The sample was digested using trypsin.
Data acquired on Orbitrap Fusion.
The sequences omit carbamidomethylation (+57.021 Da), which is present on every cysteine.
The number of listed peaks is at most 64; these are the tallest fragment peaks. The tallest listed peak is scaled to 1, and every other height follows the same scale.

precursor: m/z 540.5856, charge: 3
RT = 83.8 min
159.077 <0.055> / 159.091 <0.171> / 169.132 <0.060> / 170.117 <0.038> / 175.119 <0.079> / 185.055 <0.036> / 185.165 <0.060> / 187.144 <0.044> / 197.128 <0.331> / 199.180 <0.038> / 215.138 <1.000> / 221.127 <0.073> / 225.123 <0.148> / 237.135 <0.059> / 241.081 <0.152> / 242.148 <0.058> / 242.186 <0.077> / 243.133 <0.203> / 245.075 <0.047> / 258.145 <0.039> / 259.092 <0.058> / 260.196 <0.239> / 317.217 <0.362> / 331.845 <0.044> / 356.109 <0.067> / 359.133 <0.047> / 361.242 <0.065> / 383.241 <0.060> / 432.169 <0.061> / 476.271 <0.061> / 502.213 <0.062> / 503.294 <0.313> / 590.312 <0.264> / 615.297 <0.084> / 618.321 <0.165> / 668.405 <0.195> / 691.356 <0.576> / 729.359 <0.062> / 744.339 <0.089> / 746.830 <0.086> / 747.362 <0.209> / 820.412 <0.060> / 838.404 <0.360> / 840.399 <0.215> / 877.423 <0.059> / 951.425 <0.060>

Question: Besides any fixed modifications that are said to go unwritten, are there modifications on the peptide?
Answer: None to report.

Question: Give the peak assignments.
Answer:
| m/z | ion |
|---|---|
| 260.20 | y2 +LK |
| 317.22 | y3 +G |
| 503.29 | y4 +W |
| 618.32 | y5 +D |
| 747.36 | y6 +E |
| 242.19 | b2 +LK |
| 615.30 | b5 +EED |
| 744.34 | b6 +E |
| 729.36 | y6-H2O |
| 359.13 | int. DWG |
| 502.21 | int. KEED |
| 159.09 | imm. W |

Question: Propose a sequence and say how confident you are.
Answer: LKEEDEEEDWGLK [high, 99%]